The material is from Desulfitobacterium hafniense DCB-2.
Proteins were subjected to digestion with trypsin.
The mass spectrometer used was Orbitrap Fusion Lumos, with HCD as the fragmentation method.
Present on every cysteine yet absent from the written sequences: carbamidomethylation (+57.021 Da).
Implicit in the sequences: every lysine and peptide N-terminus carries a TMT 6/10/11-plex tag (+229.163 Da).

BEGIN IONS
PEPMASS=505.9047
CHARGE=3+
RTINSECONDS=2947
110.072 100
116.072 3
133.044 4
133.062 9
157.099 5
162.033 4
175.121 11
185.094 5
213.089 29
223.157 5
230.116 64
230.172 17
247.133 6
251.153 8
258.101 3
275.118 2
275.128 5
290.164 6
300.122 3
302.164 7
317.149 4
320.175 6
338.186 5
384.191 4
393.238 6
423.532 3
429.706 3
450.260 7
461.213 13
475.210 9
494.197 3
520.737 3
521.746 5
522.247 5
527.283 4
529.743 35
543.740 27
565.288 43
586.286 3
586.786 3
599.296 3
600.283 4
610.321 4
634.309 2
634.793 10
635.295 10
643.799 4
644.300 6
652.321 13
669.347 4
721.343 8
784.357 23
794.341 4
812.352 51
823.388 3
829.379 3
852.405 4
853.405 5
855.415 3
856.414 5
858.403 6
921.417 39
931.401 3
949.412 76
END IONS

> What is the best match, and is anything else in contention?
YGDSCHHLSPN
Confidence: 99%

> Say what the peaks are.
133.062: y1 +N; 230.116: y2 +P; 317.149: y3 +S; 393.238: b1 +Y; 450.260: b2 +G; 565.288: b3 +D; 652.321: b4 +S; 812.352: b5 +C; 949.412: b6 +H; 475.210: b6^2+; 543.740: b7^2+ +H; 600.283: b8^2+ +L; 643.799: b9^2+ +S; 213.089: y2-NH3; 300.122: y3-NH3; 634.309: b4-H2O; 794.341: b5-H2O; 931.401: b6-H2O; 634.793: b9-H2O^2+; 784.357: a5; 921.417: a6; 157.099: SP-CO internal; 185.094: SP internal; 223.157: HL-CO internal; 247.133: HH-CO internal; 251.153: HL internal; 275.128: HH internal; 320.175: HLS-H2O internal; 338.186: HLS internal; 110.072: imm. H; 133.044: imm. C(cam); 230.172: intact tag; 635.295: b9-H2O^2+ isotope; 644.300: b9^2+ isotope

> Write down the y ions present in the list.
y1, y2 and y3.

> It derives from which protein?
Putative PAS/PAC sensor protein (Dhaf_1749, B8FPY1), residues 299 to 309.